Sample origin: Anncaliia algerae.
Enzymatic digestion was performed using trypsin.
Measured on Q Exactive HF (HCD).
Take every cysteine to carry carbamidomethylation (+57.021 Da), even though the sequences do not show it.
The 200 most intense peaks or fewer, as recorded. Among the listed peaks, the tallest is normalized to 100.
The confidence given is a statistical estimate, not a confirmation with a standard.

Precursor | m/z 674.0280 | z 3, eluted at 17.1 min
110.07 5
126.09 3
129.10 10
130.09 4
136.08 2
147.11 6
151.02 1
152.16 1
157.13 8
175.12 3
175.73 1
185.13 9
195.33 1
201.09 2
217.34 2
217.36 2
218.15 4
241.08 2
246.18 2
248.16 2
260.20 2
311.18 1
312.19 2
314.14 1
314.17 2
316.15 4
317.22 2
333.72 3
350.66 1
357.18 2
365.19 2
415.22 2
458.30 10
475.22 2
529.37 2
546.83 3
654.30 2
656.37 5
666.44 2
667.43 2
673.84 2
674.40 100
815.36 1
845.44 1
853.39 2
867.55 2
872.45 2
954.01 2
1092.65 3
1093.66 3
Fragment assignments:
* 110.07 = immonium H
* 129.10 = y1-H2O
* 130.09 = y1-NH3
* 147.11 = y1
* 157.13 = a2
* 185.13 = b2
* 201.09 = internal AE
* 218.15 = y2
* 314.14 = internal PES
* 314.17 = b3
* 317.22 = y3
* 333.72 = y6^2+
* 529.37 = y5
* 546.83 = y10^2+
* 666.44 = y6
* 845.44 = y15-NH3^2+
* 954.01 = y17^2+
* 1092.65 = y10
* 1093.66 = y10 isotope
Putative peptide: IAEENEKNPESIHVIVAK
P(correct): 99%
Other candidates: none found
Mods: none | Molecular formula: C88H146N24O30 | Theoretical neutral mass: 2019.0637 Da | Precursor mass error: -0.7 ppm | Explained intensity: 30% | Protein: Large ribosomal subunit protein uL15/eL18 domain-containing protein (H312_03541, A0A059EWK5) | Residues: 65-82 | Organism: Anncaliia algerae | Residues the ladder does not order: E4-N8, P9-I12, V14-I15